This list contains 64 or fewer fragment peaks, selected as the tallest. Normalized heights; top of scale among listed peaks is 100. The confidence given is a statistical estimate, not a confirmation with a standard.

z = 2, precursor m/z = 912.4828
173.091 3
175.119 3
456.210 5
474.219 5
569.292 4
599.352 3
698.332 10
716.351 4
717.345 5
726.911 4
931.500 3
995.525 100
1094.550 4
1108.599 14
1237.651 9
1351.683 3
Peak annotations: {"y1 +R": 175.119, "y5": 599.352, "y10": 995.525, "y11 +I": 1108.599, "y12 +E": 1237.651, "b2 +TA": 173.091, "b5 +ATE": 474.219, "b7 +LE": 716.351, "b5-H2O": 456.210, "b6-H2O": 569.292, "b7-H2O": 698.332}
Sequence: TAATELEIPGGGQPVLDR
Conf.: 0.90
Modifications: none; Formula: C78H130N22O28; Intensity explained: 89%; Backbone bonds with an ion: 7 of 17; Taxon: Amycolatopsis mediterranei

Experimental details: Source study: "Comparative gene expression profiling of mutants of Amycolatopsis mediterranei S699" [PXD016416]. Material from Amycolatopsis mediterranei S699 was analysed. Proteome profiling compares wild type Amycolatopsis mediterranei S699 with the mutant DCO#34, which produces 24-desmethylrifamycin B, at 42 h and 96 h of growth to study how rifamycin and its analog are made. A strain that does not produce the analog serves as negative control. The proteins had been digested by trypsin. Analysis was carried out on Q Exactive.